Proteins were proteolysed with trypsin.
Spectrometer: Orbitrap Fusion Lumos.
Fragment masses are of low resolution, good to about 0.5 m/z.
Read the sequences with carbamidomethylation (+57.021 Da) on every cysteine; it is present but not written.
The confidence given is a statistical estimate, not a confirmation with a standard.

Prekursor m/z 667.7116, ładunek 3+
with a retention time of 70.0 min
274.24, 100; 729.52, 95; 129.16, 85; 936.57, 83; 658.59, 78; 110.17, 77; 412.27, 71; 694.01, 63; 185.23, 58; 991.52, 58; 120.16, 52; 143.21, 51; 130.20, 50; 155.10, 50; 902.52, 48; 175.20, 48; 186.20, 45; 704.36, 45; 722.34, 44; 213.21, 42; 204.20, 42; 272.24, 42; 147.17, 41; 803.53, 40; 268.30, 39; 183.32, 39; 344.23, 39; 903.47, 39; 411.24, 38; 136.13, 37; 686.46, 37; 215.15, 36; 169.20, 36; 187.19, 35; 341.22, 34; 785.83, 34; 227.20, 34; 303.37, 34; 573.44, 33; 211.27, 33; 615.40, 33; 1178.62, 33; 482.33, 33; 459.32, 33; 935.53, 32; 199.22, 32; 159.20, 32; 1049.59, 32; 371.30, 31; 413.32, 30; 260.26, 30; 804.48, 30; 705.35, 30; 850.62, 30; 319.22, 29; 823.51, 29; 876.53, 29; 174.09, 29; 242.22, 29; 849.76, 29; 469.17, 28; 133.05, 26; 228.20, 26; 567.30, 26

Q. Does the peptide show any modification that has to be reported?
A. Modifications to report: none.

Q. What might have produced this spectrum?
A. IQNRPLVDLEHAALQVGK
Estimated probability: 0.99

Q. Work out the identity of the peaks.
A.
ion	m/z
imm(H)	110.17
y1-H2O	129.16
y1	147.17
y2	204.20
b2	242.22
y3	303.37
b8(2+)	469.17
b15(3+)	567.30
y6	615.40
b11(2+)	658.59
y7	686.46
b12(2+)	694.01
b6	722.34
b13(2+)	729.52
y8	823.51
b15(2+)	849.76
b8	936.57
b9	1049.59
b10	1178.62

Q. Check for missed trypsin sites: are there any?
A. No, none.

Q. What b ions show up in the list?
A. b2, b6, b8, b9, b10, b11, b12, b13 and b15.

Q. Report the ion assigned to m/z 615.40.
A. Ion y6 is the peak at m/z 615.40: the last 6 residues (ALQVGK), charge 1+.